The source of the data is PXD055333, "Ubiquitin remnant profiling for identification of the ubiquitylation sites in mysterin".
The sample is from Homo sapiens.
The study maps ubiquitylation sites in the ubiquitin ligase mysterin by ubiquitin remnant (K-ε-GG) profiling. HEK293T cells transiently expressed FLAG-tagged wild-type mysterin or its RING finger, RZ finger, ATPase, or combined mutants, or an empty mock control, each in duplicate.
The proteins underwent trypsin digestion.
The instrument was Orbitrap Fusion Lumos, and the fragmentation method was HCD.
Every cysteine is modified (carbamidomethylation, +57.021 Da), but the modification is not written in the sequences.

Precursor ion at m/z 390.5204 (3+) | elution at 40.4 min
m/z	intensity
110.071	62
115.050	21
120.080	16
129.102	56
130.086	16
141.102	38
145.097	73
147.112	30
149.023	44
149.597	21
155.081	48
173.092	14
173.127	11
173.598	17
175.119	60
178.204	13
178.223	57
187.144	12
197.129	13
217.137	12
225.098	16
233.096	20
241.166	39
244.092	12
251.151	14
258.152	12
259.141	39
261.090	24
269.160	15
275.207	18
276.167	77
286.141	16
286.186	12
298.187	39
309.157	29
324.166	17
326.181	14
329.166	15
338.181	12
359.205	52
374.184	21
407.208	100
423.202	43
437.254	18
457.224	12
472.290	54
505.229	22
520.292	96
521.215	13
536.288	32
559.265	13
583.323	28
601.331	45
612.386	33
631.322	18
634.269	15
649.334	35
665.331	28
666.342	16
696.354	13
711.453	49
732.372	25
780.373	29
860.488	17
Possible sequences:
  K(gg)MM(ox)EIMTR (prob. 55%)
  K(gg)MMEIM(ox)TR (prob. 30%)
  K(gg)M(ox)MEIMTR (prob. 15%)
Source protein: Small ribosomal subunit protein eS1 (RPS3A, P61247); Location: 167-174; Species: Homo sapiens
Matched peaks (first sequence): 175.12 [y1]; 258.15 [y2-H2O]; 259.14 [y2-NH3]; 276.17 [y2]; 374.18 [b2]; 407.21 [y3]; 457.22 [b3-CH4SO]; 520.29 [y4]; 521.22 [b3]; 631.32 [y5-H2O]; 649.33 [y5]; 732.37 [y6-CH4SO]